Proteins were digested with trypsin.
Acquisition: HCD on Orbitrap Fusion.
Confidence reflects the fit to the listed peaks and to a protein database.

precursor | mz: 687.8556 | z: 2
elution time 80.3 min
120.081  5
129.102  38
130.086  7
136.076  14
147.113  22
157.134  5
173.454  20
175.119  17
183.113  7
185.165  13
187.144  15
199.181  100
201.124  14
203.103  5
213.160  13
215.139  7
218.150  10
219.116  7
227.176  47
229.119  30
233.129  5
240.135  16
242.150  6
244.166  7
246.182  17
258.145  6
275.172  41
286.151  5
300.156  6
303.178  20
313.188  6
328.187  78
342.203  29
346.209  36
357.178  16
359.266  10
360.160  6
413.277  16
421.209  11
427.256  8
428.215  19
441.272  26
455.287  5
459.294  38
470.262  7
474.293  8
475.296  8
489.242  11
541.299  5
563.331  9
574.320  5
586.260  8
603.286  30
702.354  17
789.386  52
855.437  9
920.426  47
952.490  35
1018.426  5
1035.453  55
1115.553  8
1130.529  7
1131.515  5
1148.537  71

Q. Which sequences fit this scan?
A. LILDMSVNGEQR
Conf.: 0.99

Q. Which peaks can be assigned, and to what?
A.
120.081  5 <?>
129.102  38 <?>
130.086  7 <?>
136.076  14 <?>
147.113  22 <?>
157.134  5 <?>
173.454  20 <?>
175.119  17 <y1>
183.113  7 <?>
185.165  13 <?>
187.144  15 <?>
199.181  100 <a2>
201.124  14 <int(LD-CO)>
203.103  5 <?>
213.160  13 <?>
215.139  7 <?>
218.150  10 <?>
219.116  7 <?>
227.176  47 <b2>
229.119  30 <int(LD)>
233.129  5 <?>
240.135  16 <?>
242.150  6 <?>
244.166  7 <?>
246.182  17 <?>
258.145  6 <?>
275.172  41 <?>
286.151  5 <y2-NH3>
300.156  6 <?>
303.178  20 <y2>
313.188  6 <?>
328.187  78 <?>
342.203  29 <int(ILD)>
346.209  36 <?>
357.178  16 <?>
359.266  10 <?>
360.160  6 <int(LDM)>
413.277  16 <?>
421.209  11 <?>
427.256  8 <?>
428.215  19 <?>
441.272  26 <?>
455.287  5 <b4>
459.294  38 <?>
470.262  7 <?>
474.293  8 <?>
475.296  8 <?>
489.242  11 <y4>
541.299  5 <?>
563.331  9 <?>
574.320  5 <?>
586.260  8 <y5-NH3>
603.286  30 <y5>
702.354  17 <y6>
789.386  52 <y7>
855.437  9 <?>
920.426  47 <y8>
952.490  35 <?>
1018.426  5 <y9-NH3>
1035.453  55 <y9>
1115.553  8 <?>
1130.529  7 <y10-H2O>
1131.515  5 <y10-NH3>
1148.537  71 <y10>

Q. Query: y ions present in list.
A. y1, y2, y4, y5, y6, y7, y8, y9 and y10.

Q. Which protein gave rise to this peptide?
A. GTPase Obg (obg, Q8RHS8), residues 103 to 114.